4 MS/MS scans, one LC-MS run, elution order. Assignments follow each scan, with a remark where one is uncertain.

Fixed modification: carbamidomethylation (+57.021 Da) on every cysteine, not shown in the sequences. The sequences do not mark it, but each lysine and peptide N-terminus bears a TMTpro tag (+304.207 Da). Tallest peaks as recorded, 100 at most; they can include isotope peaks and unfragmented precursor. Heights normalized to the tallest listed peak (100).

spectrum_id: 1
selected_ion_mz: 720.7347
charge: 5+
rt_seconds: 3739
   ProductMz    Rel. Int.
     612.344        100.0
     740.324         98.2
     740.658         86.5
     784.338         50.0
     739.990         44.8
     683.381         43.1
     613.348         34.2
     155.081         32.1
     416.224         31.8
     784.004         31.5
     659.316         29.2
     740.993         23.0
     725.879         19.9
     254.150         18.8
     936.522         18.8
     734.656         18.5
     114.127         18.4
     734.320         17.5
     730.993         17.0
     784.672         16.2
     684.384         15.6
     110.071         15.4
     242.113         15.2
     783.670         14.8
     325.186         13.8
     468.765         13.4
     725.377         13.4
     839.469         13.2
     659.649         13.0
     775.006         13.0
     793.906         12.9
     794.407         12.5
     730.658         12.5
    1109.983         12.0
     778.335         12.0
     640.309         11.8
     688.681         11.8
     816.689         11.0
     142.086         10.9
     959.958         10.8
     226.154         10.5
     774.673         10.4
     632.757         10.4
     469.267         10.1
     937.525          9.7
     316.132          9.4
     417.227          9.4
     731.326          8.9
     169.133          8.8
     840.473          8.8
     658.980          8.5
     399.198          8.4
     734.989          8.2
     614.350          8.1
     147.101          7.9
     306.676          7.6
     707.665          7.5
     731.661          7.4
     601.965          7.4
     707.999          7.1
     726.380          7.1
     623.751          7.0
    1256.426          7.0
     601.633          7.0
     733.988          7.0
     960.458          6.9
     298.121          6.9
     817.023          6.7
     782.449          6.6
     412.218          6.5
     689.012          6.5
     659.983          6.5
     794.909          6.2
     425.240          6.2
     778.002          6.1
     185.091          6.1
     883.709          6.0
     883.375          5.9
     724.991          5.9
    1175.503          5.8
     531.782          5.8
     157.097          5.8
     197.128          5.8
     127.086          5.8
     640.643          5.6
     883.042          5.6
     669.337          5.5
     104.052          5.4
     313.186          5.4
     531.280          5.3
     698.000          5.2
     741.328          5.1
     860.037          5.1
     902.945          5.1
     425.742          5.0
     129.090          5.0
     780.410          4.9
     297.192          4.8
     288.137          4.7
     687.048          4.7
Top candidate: GGHHRPDSSTLHTDDGY(+79.97)MPMSPGVAPVPSGR
Confidence: fairly high
Mass error: -1.0 ppm
From protein: Insulin receptor substrate 1 (IRS1, P35568)
Organism: Homo sapiens
Neutral mass: 3598.637 Da
Fragment assignments:
m/z 104.052: M immonium
m/z 110.071: H immonium
m/z 242.113: int(SPG)
m/z 254.150: int(PGV)
m/z 298.121: int(PMS-H2O)
m/z 306.676: y6^2
m/z 316.132: int(PMS)
m/z 325.186: int(PGVA)
m/z 399.198: y4-NH3
m/z 416.224: y4
m/z 417.227: y4 M+1
m/z 425.240: b5^2
m/z 425.742: b5^2 M+1
m/z 468.765: y10^2
m/z 469.267: y10^2 M+1
m/z 531.280: b7^2
m/z 531.782: b7^2 M+1
m/z 601.633: b14^3
m/z 601.965: b14^3 M+1
m/z 612.344: y6
m/z 613.348: y6 M+1
m/z 614.350: y6 M+2
m/z 658.980: b16^3
m/z 683.381: y7
m/z 684.384: y7 M+1
m/z 725.377: b11^2
m/z 725.879: b11^2 M+1
m/z 726.380: b11^2 M+2
m/z 739.990: b17^3
m/z 740.324: b17^3 M+1
m/z 740.658: b17^3 M+2
m/z 740.993: b17^3 M+3
m/z 782.449: y8
m/z 783.670: b18^3
m/z 784.004: b18^3 M+1
m/z 784.338: b18^3 M+2
m/z 784.672: b18^3 M+3
m/z 793.906: b12^2
m/z 794.407: b12^2 M+1
m/z 794.909: b12^2 M+2
m/z 839.469: y9
m/z 840.473: y9 M+1
m/z 936.522: y10
m/z 937.525: y10 M+1

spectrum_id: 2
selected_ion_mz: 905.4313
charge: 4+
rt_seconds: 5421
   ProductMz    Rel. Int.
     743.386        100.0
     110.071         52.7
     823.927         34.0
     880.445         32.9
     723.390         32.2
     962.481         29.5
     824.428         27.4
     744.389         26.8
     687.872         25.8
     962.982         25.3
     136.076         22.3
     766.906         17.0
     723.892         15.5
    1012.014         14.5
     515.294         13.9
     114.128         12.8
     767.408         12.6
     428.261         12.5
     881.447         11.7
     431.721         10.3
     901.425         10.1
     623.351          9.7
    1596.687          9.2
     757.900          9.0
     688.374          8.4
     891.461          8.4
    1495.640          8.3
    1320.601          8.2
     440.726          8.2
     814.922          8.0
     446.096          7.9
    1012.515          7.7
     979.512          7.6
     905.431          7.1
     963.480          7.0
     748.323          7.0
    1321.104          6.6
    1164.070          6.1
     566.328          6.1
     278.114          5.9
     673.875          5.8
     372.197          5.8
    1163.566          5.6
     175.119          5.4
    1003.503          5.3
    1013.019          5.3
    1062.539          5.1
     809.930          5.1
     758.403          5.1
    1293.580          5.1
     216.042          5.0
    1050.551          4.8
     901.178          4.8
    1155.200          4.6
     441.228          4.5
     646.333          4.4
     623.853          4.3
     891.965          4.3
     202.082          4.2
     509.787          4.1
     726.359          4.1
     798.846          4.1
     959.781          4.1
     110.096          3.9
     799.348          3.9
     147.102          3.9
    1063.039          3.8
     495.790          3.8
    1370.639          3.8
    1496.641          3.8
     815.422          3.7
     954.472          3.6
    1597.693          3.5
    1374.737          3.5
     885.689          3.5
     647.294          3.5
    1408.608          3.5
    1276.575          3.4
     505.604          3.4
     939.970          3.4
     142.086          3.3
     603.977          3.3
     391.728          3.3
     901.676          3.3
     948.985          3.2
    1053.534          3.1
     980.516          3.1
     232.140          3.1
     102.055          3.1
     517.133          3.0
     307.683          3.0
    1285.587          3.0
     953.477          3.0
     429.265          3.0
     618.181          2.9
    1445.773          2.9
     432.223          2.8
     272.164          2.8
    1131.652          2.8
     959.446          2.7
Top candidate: ERPISMINEASNYNVTSDY(+79.97)AVHPMSPVGR
Confidence: high
Mass error: -0.2 ppm
From protein: Pleckstrin homology domain-containing family A member 5 (PLEKHA5, Q9HAU0)
Organism: Homo sapiens
Neutral mass: 3617.696 Da
Fragment assignments:
m/z 102.055: E immonium
m/z 110.071: H immonium
m/z 136.076: Y immonium
m/z 175.119: y1
m/z 202.082: int(SN)
m/z 216.042: Y(ph) immonium
m/z 232.140: y2
m/z 278.114: int(NY)
m/z 372.197: y7^2
m/z 428.261: y4
m/z 429.265: y4 M+1
m/z 431.721: y8-H2O^2
m/z 432.223: y8-H2O^2 M+1
m/z 440.726: y8^2
m/z 441.228: y8^2 M+1
m/z 446.096: int(SDY(+79.97))
m/z 509.787: b6^2
m/z 515.294: y5
m/z 517.133: int(SDY(+79.97)A)
m/z 566.328: b7^2
m/z 623.351: b8^2
m/z 623.853: b8^2 M+1
m/z 646.333: y6
m/z 647.294: y11^2
m/z 687.872: b9^2
m/z 688.374: b9^2 M+1
m/z 723.390: b10^2
m/z 723.892: b10^2 M+1
m/z 726.359: y7-NH3
m/z 743.386: y7
m/z 744.389: y7 M+1
m/z 748.323: y13^2
m/z 757.900: b11-H2O^2
m/z 758.403: b11-H2O^2 M+1
m/z 766.906: b11^2
m/z 767.408: b11^2 M+1
m/z 798.846: y14^2
m/z 799.348: y14^2 M+1
m/z 814.922: b12-H2O^2
m/z 815.422: b12-H2O^2 M+1
m/z 823.927: b12^2
m/z 824.428: b12^2 M+1
m/z 880.445: y8
m/z 881.447: y8 M+1
m/z 901.178: parent-NH3^4
m/z 901.425: parent-NH3^4 M+1
m/z 901.676: parent-NH3^4 M+2
m/z 905.431: parent^4
m/z 953.477: b14-H2O^2
m/z 959.446: b22^3
m/z 959.781: b22^3 M+1
m/z 962.481: b14^2
m/z 962.982: b14^2 M+1
m/z 963.480: b14^2 M+2
m/z 979.512: y9
m/z 980.516: y9 M+1
m/z 1003.503: b15-NH3^2
m/z 1012.014: b15^2
m/z 1012.515: b15^2 M+1
m/z 1013.019: b15^2 M+2
m/z 1050.551: y10
m/z 1053.534: b16-H2O^2
m/z 1062.539: b16^2
m/z 1063.039: b16^2 M+1
m/z 1131.652: b7
m/z 1163.566: b18^2
m/z 1164.070: b18^2 M+1
m/z 1293.580: y11
m/z 1320.601: b20^2
m/z 1321.104: b20^2 M+1
m/z 1374.737: b9
m/z 1408.608: y12
m/z 1445.773: b10
m/z 1495.640: y13
m/z 1496.641: y13 M+1
m/z 1596.687: y14
m/z 1597.693: y14 M+1

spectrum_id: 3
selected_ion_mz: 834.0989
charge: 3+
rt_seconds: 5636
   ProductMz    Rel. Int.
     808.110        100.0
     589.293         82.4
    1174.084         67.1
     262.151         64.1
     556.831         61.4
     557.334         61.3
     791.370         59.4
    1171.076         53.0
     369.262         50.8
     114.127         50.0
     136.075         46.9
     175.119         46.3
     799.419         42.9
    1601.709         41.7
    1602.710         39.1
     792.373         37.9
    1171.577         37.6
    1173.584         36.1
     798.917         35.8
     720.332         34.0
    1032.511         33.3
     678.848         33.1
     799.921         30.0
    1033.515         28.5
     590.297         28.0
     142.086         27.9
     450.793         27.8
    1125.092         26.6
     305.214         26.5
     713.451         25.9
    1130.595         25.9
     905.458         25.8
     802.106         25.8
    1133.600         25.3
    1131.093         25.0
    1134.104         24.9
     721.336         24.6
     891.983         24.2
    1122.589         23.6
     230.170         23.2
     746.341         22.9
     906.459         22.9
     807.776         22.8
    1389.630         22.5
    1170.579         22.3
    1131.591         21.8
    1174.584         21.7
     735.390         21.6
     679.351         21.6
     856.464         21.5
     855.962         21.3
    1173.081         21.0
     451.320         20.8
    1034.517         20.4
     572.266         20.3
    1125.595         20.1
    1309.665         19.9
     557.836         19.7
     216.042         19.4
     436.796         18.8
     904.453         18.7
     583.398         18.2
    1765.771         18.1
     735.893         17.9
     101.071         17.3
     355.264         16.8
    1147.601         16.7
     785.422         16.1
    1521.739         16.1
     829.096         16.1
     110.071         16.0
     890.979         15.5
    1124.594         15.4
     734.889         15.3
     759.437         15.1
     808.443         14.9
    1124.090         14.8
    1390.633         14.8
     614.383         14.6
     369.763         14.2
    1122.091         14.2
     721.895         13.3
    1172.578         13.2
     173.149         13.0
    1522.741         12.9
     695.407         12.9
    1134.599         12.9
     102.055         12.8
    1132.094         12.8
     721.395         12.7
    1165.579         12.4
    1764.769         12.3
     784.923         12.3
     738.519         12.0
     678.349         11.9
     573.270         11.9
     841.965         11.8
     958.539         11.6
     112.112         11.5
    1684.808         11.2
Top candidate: KYPDY(+79.97)IQIAMPTESR
Confidence: high
Mass error: +0.8 ppm
From protein: Phosphatidylcholine:ceramide cholinephosphotransferase 2 (SGMS2, Q8NHU3)
Organism: Homo sapiens
Neutral mass: 2499.275 Da
Fragment assignments:
m/z 101.071: Q immonium
m/z 102.055: E immonium
m/z 136.075: Y immonium
m/z 175.119: y1
m/z 216.042: Y(ph) immonium
m/z 262.151: y2
m/z 305.214: whole tag
m/z 369.262: b1^2
m/z 369.763: b1^2 M+1
m/z 450.793: b2^2
m/z 556.831: b4^2
m/z 557.334: b4^2 M+1
m/z 557.836: b4^2 M+2
m/z 572.266: y5-NH3
m/z 573.270: y5-NH3 M+1
m/z 589.293: y5
m/z 590.297: y5 M+1
m/z 678.349: b5^2
m/z 720.332: y6
m/z 721.336: y6 M+1
m/z 734.889: b6^2
m/z 735.390: b6^2 M+1
m/z 735.893: b6^2 M+2
m/z 791.370: y7
m/z 792.373: y7 M+1
m/z 798.917: b7^2
m/z 799.419: b7^2 M+1
m/z 799.921: b7^2 M+2
m/z 890.979: b9^2
m/z 904.453: y8
m/z 1032.511: y9
m/z 1033.515: y9 M+1
m/z 1034.517: y9 M+2

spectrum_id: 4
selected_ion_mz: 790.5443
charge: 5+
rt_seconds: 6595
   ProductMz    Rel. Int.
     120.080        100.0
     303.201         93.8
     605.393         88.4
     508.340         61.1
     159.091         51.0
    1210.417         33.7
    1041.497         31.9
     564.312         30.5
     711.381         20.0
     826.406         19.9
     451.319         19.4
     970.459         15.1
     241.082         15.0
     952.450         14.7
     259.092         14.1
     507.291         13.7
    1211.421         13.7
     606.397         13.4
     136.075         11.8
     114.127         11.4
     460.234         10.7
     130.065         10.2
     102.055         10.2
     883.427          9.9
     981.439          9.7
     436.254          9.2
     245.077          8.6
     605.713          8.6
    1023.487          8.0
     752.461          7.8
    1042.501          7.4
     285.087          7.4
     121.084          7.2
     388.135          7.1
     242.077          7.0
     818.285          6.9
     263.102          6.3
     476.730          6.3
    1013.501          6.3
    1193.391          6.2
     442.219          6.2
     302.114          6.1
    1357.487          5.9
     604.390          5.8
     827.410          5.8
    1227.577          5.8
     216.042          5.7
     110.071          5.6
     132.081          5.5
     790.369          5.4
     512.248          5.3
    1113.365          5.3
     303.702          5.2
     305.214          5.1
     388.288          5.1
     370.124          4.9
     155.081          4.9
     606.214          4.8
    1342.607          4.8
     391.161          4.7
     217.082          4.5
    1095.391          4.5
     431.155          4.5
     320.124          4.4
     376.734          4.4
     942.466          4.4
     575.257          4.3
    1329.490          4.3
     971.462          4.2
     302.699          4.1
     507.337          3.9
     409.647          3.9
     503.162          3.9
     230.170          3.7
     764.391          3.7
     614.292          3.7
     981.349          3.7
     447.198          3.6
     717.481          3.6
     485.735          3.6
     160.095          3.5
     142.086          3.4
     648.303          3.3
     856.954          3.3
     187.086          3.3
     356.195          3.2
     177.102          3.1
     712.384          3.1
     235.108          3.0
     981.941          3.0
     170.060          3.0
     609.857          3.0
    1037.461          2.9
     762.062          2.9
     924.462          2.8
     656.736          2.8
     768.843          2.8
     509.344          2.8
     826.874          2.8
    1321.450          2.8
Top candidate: MAGFDGSAWDEEEEEPPDHQYY(+79.97)NDFPGK
Confidence: low
Alternative assignments: MAGFDGSAWDEEEEEPPDHQY(+79.97)YNDFPGK - low
These differ only in where the modification sits.
From protein: SHC-transforming protein 1 (SHC1, P29353)
Organism: Homo sapiens
Neutral mass: 3947.685 Da
Fragment assignments, taking the likeliest candidate:
m/z 102.055: E immonium
m/z 110.071: H immonium
m/z 120.080: F immonium
m/z 121.084: F immonium M+1
m/z 136.075: Y immonium
m/z 155.081: int(PG)
m/z 159.091: W immonium
m/z 160.095: W immonium M+1
m/z 216.042: Y(ph) immonium
m/z 217.082: int(DE-CO)
m/z 235.108: int(FD-CO)
m/z 241.082: int(EE-H2O)
m/z 245.077: int(DE)
m/z 259.092: int(EE)
m/z 263.102: int(FD)
m/z 302.114: int(WD)
m/z 303.201: y3^2
m/z 303.702: y3^2 M+1
m/z 305.214: whole tag
m/z 320.124: int(GFD)
m/z 370.124: int(EEE-H2O)
m/z 376.734: y4^2
m/z 388.135: int(EEE)
m/z 391.161: int(AGFD)
m/z 431.155: int(WDE)
m/z 436.254: b1
m/z 447.198: int(PPDH)
m/z 451.319: y1
m/z 503.162: int(DEEE)
m/z 507.291: b2
m/z 508.340: y2
m/z 509.344: y2 M+1
m/z 564.312: b3
m/z 575.257: int(PPDHQ)
m/z 605.393: y3
m/z 606.397: y3 M+1
m/z 711.381: b4
m/z 712.384: b4 M+1
m/z 752.461: y4
m/z 826.406: b5
m/z 826.874: y10^2
m/z 827.410: b5 M+1
m/z 883.427: b6
m/z 942.466: a7
m/z 952.450: b7-H2O
m/z 970.459: b7
m/z 971.462: b7 M+1
m/z 981.439: y13^2
m/z 981.941: y13^2 M+1
m/z 1013.501: a8
m/z 1023.487: b8-H2O
m/z 1041.497: b8
m/z 1042.501: b8 M+1
m/z 1227.577: b9
m/z 1342.607: b10

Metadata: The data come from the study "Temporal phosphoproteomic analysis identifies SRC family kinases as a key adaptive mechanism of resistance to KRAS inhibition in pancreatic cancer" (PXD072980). Organism: Homo sapiens. Digestion was done with trypsin. Acquired on Orbitrap Exploris 480 with HCD.